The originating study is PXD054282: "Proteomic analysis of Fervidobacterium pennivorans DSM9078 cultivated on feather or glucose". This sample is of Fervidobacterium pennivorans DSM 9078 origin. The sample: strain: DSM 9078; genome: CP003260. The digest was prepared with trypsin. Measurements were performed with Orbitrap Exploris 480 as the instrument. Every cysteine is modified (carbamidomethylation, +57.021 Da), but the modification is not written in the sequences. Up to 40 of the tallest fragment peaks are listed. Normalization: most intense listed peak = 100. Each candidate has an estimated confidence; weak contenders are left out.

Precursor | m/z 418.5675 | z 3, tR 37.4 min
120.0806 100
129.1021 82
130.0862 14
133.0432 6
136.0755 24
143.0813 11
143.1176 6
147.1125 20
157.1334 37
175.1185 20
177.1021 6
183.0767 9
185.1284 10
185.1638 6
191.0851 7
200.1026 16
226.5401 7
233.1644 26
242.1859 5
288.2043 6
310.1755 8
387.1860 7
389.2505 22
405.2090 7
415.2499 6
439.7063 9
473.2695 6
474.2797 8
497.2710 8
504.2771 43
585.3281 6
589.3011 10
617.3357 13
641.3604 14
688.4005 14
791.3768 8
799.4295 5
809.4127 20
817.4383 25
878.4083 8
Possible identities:
#1 FIAINDKAYAK (prob. 60%)
Matched peaks:
* 120.0806 = imm(F)
* 129.1021 = y1-H2O
* 130.0862 = y1-NH3
* 136.0755 = imm(Y)
* 147.1125 = y1
* 233.1644 = a2
* 405.2090 = y7(2+)
* 497.2710 = y9(2+)
* 809.4127 = y7